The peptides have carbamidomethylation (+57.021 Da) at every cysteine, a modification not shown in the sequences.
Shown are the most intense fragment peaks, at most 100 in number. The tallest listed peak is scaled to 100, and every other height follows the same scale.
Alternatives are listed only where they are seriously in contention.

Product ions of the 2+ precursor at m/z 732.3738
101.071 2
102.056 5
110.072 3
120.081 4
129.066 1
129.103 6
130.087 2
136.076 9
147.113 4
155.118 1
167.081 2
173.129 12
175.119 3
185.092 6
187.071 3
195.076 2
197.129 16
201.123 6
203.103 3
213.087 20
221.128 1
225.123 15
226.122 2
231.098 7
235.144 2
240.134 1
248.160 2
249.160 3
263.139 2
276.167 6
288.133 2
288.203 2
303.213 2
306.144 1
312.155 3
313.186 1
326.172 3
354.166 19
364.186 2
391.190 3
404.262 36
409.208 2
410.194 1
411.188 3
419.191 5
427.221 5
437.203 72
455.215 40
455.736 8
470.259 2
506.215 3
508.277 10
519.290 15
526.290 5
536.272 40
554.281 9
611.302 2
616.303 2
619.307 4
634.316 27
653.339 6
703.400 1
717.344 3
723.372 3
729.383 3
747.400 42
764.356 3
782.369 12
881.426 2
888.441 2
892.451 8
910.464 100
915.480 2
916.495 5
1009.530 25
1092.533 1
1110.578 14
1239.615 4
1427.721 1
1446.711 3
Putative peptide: [Gln->pyro-Glu]-QIETVYLDDTRK (0.99)
Modifications: cyclisation to pyroglutamate on the N-terminus | Elemental formula: C64H102N16O23 | Mass error: +1.8 ppm | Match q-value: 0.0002 | Precursor neutral mass: 1462.733 Da | Residues the ladder does not order: Q1-I2
What each peak is: y1 147.113, y2 303.213, y3 404.262, y4 519.290, y5 634.316, y6 747.400, y7 910.464, y7 2+ 455.736, y8 1009.530, y9 1110.578, y10 1239.615, b2 225.123, b3 354.166, b4 455.215, b5 554.281, b6 717.344, y1-H2O 129.103, y1-NH3 130.087, y5-H2O 616.303, y6-H2O 729.383, y7-H2O 892.451, b4-H2O 437.203, b5-H2O 536.272, a2 197.129, a3 326.172, a4 427.221, a5 526.290, precursor-H2O 2+ 723.372, int. TV-CO 173.129, int. TV 201.123, int. ET-CO 203.103, int. ET-H2O 213.087, int. ET 231.098, int. VY-CO 235.144, int. VY 263.139, int. TVY 364.186, imm. Q 101.071, imm. E 102.056, imm. Y 136.076

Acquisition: Sample source (organism): Verticillium dahliae JR2. The study tests whether the clock proteins Frq and Frh of the plant pathogenic fungus Verticillium dahliae form a complex, and whether this depends on arginine 806 of Frh. GFP pull-downs from strains expressing Frh-GFP or Frh(R806H)-GFP were compared with a wild-type control carrying free GFP, in three biological replicates. Digestion enzyme: trypsin. The mass spectrometer used for acquisition was Q Exactive HF. These are deconvoluted peaks, so an ion of higher charge, the precursor included, can appear at its 1+ m/z.